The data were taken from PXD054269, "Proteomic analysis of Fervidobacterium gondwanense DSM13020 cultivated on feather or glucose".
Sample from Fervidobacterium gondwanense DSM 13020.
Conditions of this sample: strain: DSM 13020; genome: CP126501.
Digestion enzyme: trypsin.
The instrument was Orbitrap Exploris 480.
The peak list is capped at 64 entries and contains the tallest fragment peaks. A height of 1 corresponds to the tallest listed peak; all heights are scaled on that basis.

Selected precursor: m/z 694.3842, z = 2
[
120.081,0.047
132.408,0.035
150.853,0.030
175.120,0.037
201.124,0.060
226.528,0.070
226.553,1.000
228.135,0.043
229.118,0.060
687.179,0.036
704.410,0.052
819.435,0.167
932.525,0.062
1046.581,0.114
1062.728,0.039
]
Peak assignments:
175.120 → y1
201.124 → a2
229.118 → b2
704.410 → y6
819.435 → y7
932.525 → y8
1046.581 → y9
Top candidate: IDINIDALLTMR
Probability correct: 99%
PTMs: none
Calculated monoisotopic mass: 1386.7541 Da
Precursor mass error: -0.2 ppm
Matched intensity: 30%
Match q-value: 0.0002
Protein match: L-threonine 3-dehydrogenase (SAMN02745226_01148, A0A1M7SQS2)
Residues: 274-285
Protein's organism: Fervidobacterium gondwanense
Residues whose order the peaks leave open: I1-D2, A7-M11